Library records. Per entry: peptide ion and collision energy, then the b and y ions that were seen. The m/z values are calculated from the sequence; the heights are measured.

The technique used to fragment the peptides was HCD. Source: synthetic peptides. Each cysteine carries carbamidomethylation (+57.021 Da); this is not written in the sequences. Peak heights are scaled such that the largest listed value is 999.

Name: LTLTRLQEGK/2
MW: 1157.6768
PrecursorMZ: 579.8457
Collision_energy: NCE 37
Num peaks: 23
147.113 374 y1
204.134 945 y2
215.139 563 b2
293.190 9 b5²⁺
328.223 12 b3
333.177 182 y3
413.761 9 b7²⁺
416.238 41 y7²⁺
429.271 23 b4
461.235 61 y4
472.780 331 y8²⁺
478.282 8 b8²⁺
523.304 676 y9²⁺
574.320 100 y5
585.372 235 b5
698.456 99 b6
730.421 152 y6
826.515 258 b7
831.468 612 y7
944.552 999 y8
955.557 377 b8
1012.579 180 b9
1045.600 655 y9

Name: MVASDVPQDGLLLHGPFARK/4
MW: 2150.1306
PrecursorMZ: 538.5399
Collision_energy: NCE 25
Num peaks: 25
147.113 16 y1
231.116 125 b2
302.153 31 b3
389.185 13 b4
406.730 27 y7²⁺
441.923 11 y12³⁺
463.272 31 y8²⁺
504.212 226 b5
516.960 999 y14³⁺
519.814 63 y9²⁺
521.319 18 y4
576.356 31 y10²⁺
603.281 195 b6
604.867 188 y11²⁺
618.372 18 y5
641.015 36 y18³⁺
662.380 366 y12²⁺
669.016 15 b19³⁺
675.394 35 y6
700.333 33 b7
726.410 160 y13²⁺
774.936 435 y14²⁺
812.453 25 y7
881.984 25 y16²⁺
925.500 17 y17²⁺

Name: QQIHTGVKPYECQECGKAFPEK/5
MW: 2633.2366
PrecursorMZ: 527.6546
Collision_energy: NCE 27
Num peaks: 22
147.113 116 y1
254.137 43 b4²⁺
298.171 28 b8³⁺
304.661 313 b5²⁺
373.208 200 y3
451.869 38 y11³⁺
468.734 84 y8²⁺
507.267 237 b4
533.255 126 y9²⁺
576.812 51 b10²⁺
591.314 47 y5
597.285 85 y10²⁺
624.287 109 y15³⁺
639.286 56 b16³⁺
676.317 606 y17³⁺
677.300 261 y11²⁺
709.999 999 y18³⁺
721.348 44 b12²⁺
741.821 35 y12²⁺
871.879 482 y14²⁺
935.927 38 y15²⁺
936.461 61 y8

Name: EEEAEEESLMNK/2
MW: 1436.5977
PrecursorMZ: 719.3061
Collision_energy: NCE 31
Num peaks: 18
147.113 208 y1
259.092 999 b2
261.156 946 y2
388.135 364 b3
392.196 874 y3
459.172 141 b4
505.280 359 y4
525.742 9 y9²⁺
588.215 83 b5
592.312 724 y5
717.257 25 b6
721.355 590 y6
846.300 10 b7
850.398 845 y7
979.440 701 y8
1050.477 608 y9
1179.520 371 y10
1308.562 9 y11

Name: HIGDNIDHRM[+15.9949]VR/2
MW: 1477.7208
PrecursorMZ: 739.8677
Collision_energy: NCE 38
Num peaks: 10
175.119 330 y1
251.150 999 b2
274.187 96 y2
423.199 284 b4
528.772 169 y8²⁺
537.242 125 b5
614.796 81 y10²⁺
714.383 172 y5
765.353 690 b7
1228.585 88 y10

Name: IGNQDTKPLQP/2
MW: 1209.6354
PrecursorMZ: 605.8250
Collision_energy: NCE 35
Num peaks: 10
116.071 999 y1
171.113 239 b2
244.129 252 y2
285.156 291 b3
413.214 148 b4
454.266 188 y4
528.241 106 b5
757.384 82 b7
854.437 125 b8
967.521 153 b9

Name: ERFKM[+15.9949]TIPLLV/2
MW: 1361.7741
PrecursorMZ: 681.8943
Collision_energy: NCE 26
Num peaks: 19
118.086 10 y1
231.170 192 y2
286.151 18 b2
344.254 12 y3
433.219 11 b3
441.307 729 y4
461.744 76 b7²⁺
510.271 153 b8²⁺
554.391 14 y5
561.314 28 b4
566.813 805 b9²⁺
617.373 53 y10²⁺
623.355 826 b10²⁺
708.350 21 b5
809.397 33 b6
922.482 999 b7
1019.534 8 b8
1132.618 190 b9
1245.702 19 b10

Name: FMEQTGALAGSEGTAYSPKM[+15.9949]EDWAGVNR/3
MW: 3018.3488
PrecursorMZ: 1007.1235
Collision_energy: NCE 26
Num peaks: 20
175.119 137 y1
279.116 486 b2
408.159 243 b3
536.217 191 b4
637.265 267 b5
659.814 105 y11²⁺
702.368 394 y6
765.324 183 b7
820.380 125 y14²⁺
878.408 162 b8
899.415 230 y16²⁺
1035.963 999 y19²⁺
1037.466 239 b20²⁺
1071.481 713 y20²⁺
1128.024 417 y21²⁺
1163.542 220 y22²⁺
1192.053 623 y23²⁺
1242.577 330 y24²⁺
1318.621 246 y11
1405.653 143 y12

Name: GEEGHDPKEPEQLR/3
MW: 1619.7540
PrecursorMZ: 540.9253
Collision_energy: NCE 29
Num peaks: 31
175.119 41 y1
187.071 112 b2
288.203 24 y2
316.114 11 b3
321.682 238 y5²⁺
373.135 2 b4
386.203 3 y6²⁺
416.262 55 y3
425.688 23 b8²⁺
450.251 89 y7²⁺
490.209 131 b9²⁺
498.777 999 y8²⁺
510.194 50 b5
538.736 7 b10²⁺
545.304 54 y4
556.291 20 y9²⁺
603.257 7 b11²⁺
624.820 39 y10²⁺
625.221 875 b6
642.357 727 y5
653.331 123 y11²⁺
667.286 3 b12²⁺
717.852 199 y12²⁺
722.274 13 b7
771.400 323 y6
782.374 3 y13²⁺
850.369 25 b8
899.495 47 y7
979.412 24 b9
996.547 81 y8
1111.574 10 y9

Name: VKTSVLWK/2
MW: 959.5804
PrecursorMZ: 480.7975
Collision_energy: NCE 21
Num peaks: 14
147.113 39 y1
228.171 244 b2
329.218 24 b3
333.192 46 y2
416.250 3 b4
431.263 290 y7²⁺
446.276 26 y3
515.319 10 b5
545.345 15 y4
628.403 27 b6
632.377 85 y5
733.424 999 y6
814.482 44 b7
861.519 55 y7

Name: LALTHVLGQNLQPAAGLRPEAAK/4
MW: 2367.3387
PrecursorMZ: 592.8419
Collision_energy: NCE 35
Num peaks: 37
145.097 7 y3²⁺
147.113 227 y1
185.128 212 b2
218.150 70 y2
258.145 18 y5²⁺
289.187 54 y3
298.213 18 b3
360.877 74 y11³⁺
399.260 11 b4
418.230 15 y4
421.248 40 y8²⁺
456.767 79 y9²⁺
467.279 27 b9²⁺
479.272 21 y14³⁺
492.285 83 y10²⁺
515.282 95 y5
536.319 87 b5
540.812 999 y11²⁺
580.843 23 b11²⁺
604.841 25 y12²⁺
635.388 180 b6
671.383 33 y6
718.404 23 y14²⁺
748.472 67 b7
764.436 17 b15²⁺
805.493 42 b8
810.944 22 y16²⁺
841.489 102 y8
867.487 16 y17²⁺
912.526 147 y9
933.552 81 b9
983.563 128 y10
985.550 18 y19²⁺
1047.595 105 b10
1080.616 207 y11
1160.679 23 b11
1208.675 23 y12

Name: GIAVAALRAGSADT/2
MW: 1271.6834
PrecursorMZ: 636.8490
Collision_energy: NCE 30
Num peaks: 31
120.066 69 y1
171.113 461 b2
235.092 123 y2
242.150 999 b3
306.130 12 y3
341.218 159 b4
393.162 17 y4
412.255 79 b5
412.261 79 b9²⁺
431.225 2 y9²⁺
450.183 10 y5
466.743 8 y10²⁺
483.293 61 b6
484.288 10 b11²⁺
516.278 13 y11²⁺
521.220 35 y6
551.796 2 y12²⁺
577.320 2 b13²⁺
596.377 12 b7
677.321 158 y7
752.478 96 b8
790.405 209 y8
823.515 36 b9
861.442 374 y9
880.536 59 b10
932.480 728 y10
967.568 37 b11
1031.548 156 y11
1038.605 51 b12
1102.585 142 y12
1153.632 22 b13

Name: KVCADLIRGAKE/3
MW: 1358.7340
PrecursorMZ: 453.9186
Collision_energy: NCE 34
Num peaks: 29
148.060 999 y1
228.171 129 b2
276.155 166 y2
280.661 7 y5²⁺
287.636 8 b5²⁺
337.203 20 y6²⁺
347.193 16 y3
388.201 45 b3
393.745 247 y7²⁺
404.214 67 y4
451.259 53 y8²⁺
459.238 28 b4
478.771 37 b8²⁺
486.777 119 y9²⁺
507.282 51 b9²⁺
542.800 174 b10²⁺
560.315 117 y5
566.793 659 y10²⁺
574.265 141 b5
606.848 164 b11²⁺
616.327 260 y11²⁺
673.399 130 y6
687.349 39 b6
786.483 107 y7
800.433 6 b7
901.510 200 y8
972.547 193 y9
1084.593 56 b10
1132.578 34 y10

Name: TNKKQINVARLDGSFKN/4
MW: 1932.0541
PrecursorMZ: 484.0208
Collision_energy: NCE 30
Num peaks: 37
133.061 999 y1
216.098 215 b2
236.648 7 b4²⁺
248.132 7 y4²⁺
261.156 154 y2
300.677 66 b5²⁺
344.193 33 b3
357.219 89 b6²⁺
385.232 12 b10³⁺
408.224 51 y3
414.240 48 b7²⁺
445.246 19 y12³⁺
461.269 158 b12³⁺
463.775 35 b8²⁺
472.288 79 b4
480.276 675 b13³⁺
495.256 44 y4
499.293 25 b9²⁺
504.267 385 y9²⁺
509.286 120 b14³⁺
530.630 135 y14³⁺
552.278 129 y5
553.801 373 y10²⁺
558.309 62 b15³⁺
573.328 431 y15³⁺
600.346 169 b5
601.008 76 b16³⁺
610.823 423 y11²⁺
611.343 426 y16³⁺
667.365 95 y12²⁺
691.399 57 b12²⁺
713.430 73 b6
719.910 59 b13²⁺
731.394 82 y13²⁺
763.426 388 b14²⁺
795.442 70 y14²⁺
836.960 219 b15²⁺